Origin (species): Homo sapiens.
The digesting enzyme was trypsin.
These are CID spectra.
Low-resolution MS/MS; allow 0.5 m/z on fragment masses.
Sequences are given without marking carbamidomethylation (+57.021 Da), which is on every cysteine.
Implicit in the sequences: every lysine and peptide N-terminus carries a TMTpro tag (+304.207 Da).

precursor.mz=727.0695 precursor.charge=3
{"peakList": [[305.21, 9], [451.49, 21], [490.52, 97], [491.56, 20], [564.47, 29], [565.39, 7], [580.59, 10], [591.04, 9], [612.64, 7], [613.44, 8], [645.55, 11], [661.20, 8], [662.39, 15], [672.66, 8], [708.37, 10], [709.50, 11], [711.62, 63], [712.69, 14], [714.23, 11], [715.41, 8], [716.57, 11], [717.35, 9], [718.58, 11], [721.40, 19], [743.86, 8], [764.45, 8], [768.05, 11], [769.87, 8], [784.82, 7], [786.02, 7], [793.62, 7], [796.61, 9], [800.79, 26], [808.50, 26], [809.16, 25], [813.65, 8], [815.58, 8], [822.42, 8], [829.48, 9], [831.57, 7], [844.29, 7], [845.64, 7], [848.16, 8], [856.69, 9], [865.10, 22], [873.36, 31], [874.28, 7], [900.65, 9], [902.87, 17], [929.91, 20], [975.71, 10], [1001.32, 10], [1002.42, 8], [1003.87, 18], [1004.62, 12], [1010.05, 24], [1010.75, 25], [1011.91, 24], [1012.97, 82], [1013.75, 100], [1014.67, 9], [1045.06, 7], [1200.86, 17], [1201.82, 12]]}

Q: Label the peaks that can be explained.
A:
y4: 564.47
y8++: 490.52
y15++: 768.05
y18++: 902.87
b4: 645.55
b5: 716.57
b6: 815.58
b11: 1200.86
b16++: 873.36
y5-NH3: 662.39
b15++ or y16-H2O++: 808.50
b17++ or b8: 929.91
p-H2O+++: 721.40
y4 13C: 565.39
b11 13C: 1201.82

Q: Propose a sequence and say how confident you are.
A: ALGVAVGGGVDGSRDELFR
Match probability: 99%

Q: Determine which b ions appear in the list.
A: b4, b5, b6, b11 and b16.

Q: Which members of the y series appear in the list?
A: y4, y8, y15 and y18.

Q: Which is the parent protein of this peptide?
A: Syntaxin-18 (STX18, Q9P2W9), residues 22 to 40.

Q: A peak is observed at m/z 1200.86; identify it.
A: Peak m/z 1200.86 -> b11: the first 11 residues (ALGVAVGGGVD), charge 1+.